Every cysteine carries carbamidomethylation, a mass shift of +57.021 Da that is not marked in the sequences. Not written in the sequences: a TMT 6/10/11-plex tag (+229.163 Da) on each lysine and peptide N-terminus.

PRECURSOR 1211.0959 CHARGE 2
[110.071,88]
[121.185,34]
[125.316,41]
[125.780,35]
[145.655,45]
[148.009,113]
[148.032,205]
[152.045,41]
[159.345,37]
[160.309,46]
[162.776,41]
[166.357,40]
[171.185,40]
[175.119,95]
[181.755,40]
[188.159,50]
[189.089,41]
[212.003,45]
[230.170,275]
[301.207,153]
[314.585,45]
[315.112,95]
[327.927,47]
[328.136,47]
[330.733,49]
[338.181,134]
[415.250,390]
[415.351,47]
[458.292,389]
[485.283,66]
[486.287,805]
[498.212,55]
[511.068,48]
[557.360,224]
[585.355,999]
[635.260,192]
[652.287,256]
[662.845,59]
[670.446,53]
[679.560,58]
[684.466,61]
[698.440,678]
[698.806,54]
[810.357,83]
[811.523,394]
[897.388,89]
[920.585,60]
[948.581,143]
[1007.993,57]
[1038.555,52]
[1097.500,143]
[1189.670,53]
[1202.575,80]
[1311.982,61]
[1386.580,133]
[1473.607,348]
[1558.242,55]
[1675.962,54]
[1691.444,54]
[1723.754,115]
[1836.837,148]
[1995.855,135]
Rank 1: ANAVLLHSCEVTSGTPGCYR, confident, 99%
Mods: only the fixed ones; Calculated monoisotopic mass: 2420.1780 Da; Precursor mass error: -0.3 ppm; Intensity explained: 78%; Bonds covered: 15 of 19
Assignments: y1 = 175.119; y2 = 338.181; y3 = 498.212; y5 = 652.287; y7 = 810.357; y8 = 897.388; y10 = 1097.500; y12 = 1386.580; y13 = 1473.607; y15 = 1723.754; y16 = 1836.837; b1 = 301.207; b2 = 415.250; b3 = 486.287; b4 = 585.355; b5 = 698.440; b6 = 811.523; b7 = 948.581; b10(2+) = 662.845; y5-17 = 635.260; a3 = 458.292; a4 = 557.360; a5 = 670.446; a7 = 920.585; parent-17(2+) = 1202.575; internal-PGC = 315.112; immonium H = 110.071; whole tag = 230.170

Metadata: Digestion: trypsin. Spectrometer: Orbitrap Fusion Lumos.